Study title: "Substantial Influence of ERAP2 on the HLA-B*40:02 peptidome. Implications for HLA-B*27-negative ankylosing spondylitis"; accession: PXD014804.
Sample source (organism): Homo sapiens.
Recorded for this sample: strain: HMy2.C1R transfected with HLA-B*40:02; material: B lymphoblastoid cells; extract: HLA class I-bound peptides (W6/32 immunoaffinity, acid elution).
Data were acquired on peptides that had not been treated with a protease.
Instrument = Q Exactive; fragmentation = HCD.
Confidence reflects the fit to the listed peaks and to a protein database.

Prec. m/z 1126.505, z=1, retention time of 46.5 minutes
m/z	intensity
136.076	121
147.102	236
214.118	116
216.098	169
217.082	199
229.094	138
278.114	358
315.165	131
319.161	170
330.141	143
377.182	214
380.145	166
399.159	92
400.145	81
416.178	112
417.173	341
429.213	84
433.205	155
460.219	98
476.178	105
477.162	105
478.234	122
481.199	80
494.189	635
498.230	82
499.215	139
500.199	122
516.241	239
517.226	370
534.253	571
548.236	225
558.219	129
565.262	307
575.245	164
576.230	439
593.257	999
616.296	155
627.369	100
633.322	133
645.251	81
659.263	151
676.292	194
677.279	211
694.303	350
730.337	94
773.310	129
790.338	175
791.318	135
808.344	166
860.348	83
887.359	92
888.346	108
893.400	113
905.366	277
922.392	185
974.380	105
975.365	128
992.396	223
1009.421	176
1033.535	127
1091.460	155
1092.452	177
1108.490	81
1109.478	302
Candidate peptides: {"SEYNVTNNSV": 0.99}
PTMs: none; Formula: C46H71N13O20; Calculated monoisotopic mass: 1125.4938 Da; Matched intensity: 75%; Precursor neutral mass: 1125.498 Da; Order taken from the database: S1-E2
Annotated peaks:
319.161: y3
433.205: y4
534.253: y5
633.322: y6
217.082: b2
380.145: b3
494.189: b4
593.257: b5
694.303: b6
808.344: b7
922.392: b8
1009.421: b9
516.241: y5-H2O
517.226: y5-NH3
616.296: y6-NH3
730.337: y7-NH3
893.400: y8-NH3
575.245: b5-H2O
576.230: b5-NH3
676.292: b6-H2O
677.279: b6-NH3
790.338: b7-H2O
791.318: b7-NH3
905.366: b8-NH3
992.396: b9-NH3
565.262: a5
1108.490: precursor-H2O
1109.478: precursor-NH3
214.118: internal NV
216.098: internal TN
229.094: internal NN
278.114: internal YN
315.165: internal NVT
330.141: internal TNN
377.182: internal YNV
417.173: internal TNNS
478.234: internal YNVT
136.076: immonium Y